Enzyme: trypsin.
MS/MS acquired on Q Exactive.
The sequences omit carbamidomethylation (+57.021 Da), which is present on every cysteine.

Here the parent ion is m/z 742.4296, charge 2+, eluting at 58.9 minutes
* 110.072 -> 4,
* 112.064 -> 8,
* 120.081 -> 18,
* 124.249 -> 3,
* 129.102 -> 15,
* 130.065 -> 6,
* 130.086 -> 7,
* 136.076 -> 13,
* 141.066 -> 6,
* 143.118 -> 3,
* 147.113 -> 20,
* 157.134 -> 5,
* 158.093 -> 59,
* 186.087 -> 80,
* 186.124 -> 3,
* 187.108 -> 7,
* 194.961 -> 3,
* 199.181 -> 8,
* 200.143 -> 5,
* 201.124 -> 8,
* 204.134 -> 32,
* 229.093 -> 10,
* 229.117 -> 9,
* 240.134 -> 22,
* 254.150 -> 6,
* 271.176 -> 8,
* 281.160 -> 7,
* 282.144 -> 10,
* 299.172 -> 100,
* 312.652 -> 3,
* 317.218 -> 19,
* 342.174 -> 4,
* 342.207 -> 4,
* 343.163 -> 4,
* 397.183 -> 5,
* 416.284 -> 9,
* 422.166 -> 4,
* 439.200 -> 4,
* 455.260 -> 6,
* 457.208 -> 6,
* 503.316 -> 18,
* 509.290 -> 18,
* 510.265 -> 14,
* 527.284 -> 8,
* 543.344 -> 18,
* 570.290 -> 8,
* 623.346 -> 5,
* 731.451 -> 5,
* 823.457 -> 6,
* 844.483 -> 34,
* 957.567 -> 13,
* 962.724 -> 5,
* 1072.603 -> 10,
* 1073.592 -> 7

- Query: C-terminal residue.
  It is lysine (K).

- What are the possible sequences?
  1. NALIDLGGNISVIGK (0.99)

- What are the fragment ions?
  y1-H2O at 129.102 | y1-NH3 at 130.086 | y1 at 147.113 | a2 at 158.093 | b2 at 186.087 | y2-H2O at 186.124 | y2-NH3 at 187.108 | internal-IS at 201.124 | y2 at 204.134 | internal-GGN at 229.093 | internal-ID at 229.117 | a3 at 271.176 | b3-H2O at 281.160 | b3-NH3 at 282.144 | b3 at 299.172 | y3 at 317.218 | internal-DLGG at 343.163 | y4 at 416.284 | y5 at 503.316 | b5 at 527.284 | b6-NH3 at 623.346 | y9 at 844.483 | y10 at 957.567 | y11 at 1072.603

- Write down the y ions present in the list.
  y1, y2, y3, y4, y5, y9, y10 and y11.

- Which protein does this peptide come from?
  FAD:protein FMN transferase (TPE_2297, S6A4T9, Treponema pedis), residues 226 to 240.

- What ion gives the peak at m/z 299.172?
  The signal at m/z 299.172 is annotated b3: the first 3 residues (NAL), charge 1+.

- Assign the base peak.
  Peak m/z 299.172 -> b3: the first 3 residues (NAL), charge 1+.